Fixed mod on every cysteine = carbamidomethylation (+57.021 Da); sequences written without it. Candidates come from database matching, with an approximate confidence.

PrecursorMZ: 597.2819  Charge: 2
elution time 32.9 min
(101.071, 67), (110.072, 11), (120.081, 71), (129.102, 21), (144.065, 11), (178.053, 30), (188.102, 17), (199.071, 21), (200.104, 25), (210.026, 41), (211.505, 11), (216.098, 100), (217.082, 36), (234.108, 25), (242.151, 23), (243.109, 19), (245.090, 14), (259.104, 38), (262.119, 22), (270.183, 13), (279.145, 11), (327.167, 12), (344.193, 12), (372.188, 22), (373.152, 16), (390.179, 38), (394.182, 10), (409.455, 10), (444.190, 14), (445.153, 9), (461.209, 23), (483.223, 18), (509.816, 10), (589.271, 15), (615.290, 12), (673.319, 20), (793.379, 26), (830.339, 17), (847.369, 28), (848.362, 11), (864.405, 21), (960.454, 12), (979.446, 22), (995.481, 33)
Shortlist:
  FNQAQSGNIQS	0.99
Elemental formula: C49H76N16O19
Calculated monoisotopic mass: 1192.5473 Da
Mass error: +1.7 ppm
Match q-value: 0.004
From protein: Signal transducer and activator of transcription 1-alpha/beta (STAT1, P42224)
Protein positions: 122-132
Species: Homo sapiens
Observed mass: 1192.549 Da
Peptide ends: one end was not made by the enzyme
Ion assignments:
- y2+, 234.11
- b2+, 262.12
- b3+, 390.18
- b4+, 461.21
- b5+, 589.27
- b8+, 847.37
- b9+, 960.45
- y2-H2O+, 216.10
- y2-NH3+, 217.08
- b2-NH3+, 245.09
- b3-NH3+, 373.15
- b4-NH3+, 444.19
- b8-NH3+, 830.34
- internal QA, 200.10
- internal IQ, 242.15
- internal NQ, 243.11
- internal SGN, 259.10
- internal SGNI, 372.19
- immonium Q, 101.07
- immonium F, 120.08

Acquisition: Digestion: trypsin. For these measurements the instrument was Q Exactive and fragmentation was done by HCD.